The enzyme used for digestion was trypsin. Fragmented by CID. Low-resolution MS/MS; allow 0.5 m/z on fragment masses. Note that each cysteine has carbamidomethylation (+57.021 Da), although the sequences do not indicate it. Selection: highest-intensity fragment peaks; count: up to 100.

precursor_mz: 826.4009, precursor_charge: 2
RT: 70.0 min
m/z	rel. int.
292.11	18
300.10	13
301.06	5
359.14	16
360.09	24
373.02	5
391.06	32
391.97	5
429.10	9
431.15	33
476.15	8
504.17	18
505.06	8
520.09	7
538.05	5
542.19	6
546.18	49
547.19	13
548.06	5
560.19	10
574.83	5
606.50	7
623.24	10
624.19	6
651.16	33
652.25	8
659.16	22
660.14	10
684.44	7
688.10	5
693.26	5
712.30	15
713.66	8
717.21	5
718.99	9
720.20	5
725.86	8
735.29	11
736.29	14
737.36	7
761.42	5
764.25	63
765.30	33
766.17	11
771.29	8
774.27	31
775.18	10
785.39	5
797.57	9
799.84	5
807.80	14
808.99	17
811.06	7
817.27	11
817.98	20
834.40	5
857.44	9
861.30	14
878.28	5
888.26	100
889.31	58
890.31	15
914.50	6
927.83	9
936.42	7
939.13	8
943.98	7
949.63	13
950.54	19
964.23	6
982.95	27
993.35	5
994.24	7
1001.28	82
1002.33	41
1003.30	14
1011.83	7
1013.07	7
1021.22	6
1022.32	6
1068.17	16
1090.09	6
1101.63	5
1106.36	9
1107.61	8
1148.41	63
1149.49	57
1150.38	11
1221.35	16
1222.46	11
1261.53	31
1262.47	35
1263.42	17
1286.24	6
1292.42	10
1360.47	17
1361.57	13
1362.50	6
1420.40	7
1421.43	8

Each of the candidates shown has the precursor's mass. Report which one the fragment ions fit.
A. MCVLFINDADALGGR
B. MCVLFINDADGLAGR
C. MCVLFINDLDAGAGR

The answer is MCVLFINDLDAGAGR, option C. Matched b and y ions by option: 16 for A, 16 for B and 22 for C.

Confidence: 99%
Ion assignments: 360.09: y_4+, 373.02: b_3-H2O+, 391.06: b_3+, 391.97: b_3+ iso1, 431.15: y_5+, 476.15: a_4+, 504.17: b_4+, 505.06: b_4+ iso1, 546.18: y_6+, 547.19: y_6+ iso1, 574.83: y_11++, 623.24: a_5+, 651.16: b_5+, 652.25: b_5+ iso1, 659.16: y_7+, 660.14: y_7+ iso1, 736.29: a_6+, 764.25: b_6+, 765.30: b_6+ iso1, 774.27: y_8+, 775.18: y_8+ iso1, 817.27: precursor-H2O++, 861.30: b_7-NH3+, 878.28: b_7+, 888.26: y_9+, 889.31: y_9+ iso1, 993.35: b_8+, 1001.28: y_10+, 1002.33: y_10+ iso1, 1106.36: b_9+, 1148.41: y_11+, 1149.49: y_11+ iso1, 1221.35: b_10+, 1222.46: b_10+ iso1, 1261.53: y_12+, 1292.42: b_11+, 1360.47: y_13+, 1361.57: y_13+ iso1, 1420.40: b_13+